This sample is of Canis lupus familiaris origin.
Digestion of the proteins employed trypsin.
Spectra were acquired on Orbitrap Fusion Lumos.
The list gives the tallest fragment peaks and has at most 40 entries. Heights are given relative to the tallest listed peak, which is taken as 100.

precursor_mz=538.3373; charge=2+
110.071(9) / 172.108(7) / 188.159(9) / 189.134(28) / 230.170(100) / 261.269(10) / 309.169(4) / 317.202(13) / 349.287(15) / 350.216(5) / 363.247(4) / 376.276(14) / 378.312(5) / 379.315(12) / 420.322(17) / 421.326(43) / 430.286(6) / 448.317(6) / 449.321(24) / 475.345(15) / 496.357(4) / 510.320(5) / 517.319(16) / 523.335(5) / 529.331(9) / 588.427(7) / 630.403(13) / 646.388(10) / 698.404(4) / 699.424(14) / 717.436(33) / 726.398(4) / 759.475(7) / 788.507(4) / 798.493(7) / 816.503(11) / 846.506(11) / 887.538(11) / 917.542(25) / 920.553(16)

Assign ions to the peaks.
mz,ion
189.13,y1 +R(me)
646.39,y6
759.48,y7 +I
317.20,b1 +(tmt)-S
430.29,b2 +I
517.32,b3 +S
630.40,b4 +I
717.44,b5 +S
816.50,b6 +V
887.54,b7 +A
172.11,y1-NH3
699.42,b5-H2O
798.49,b6-H2O
788.51,a6
529.33,prec-H2O²⁺
230.17,cleaved tag

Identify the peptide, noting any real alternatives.
(tmt)-SISISVAR(me) - 0.90

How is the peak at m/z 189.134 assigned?
The peak at m/z 189.134 is the ion y1, which here means the last residue (R), charge 1+.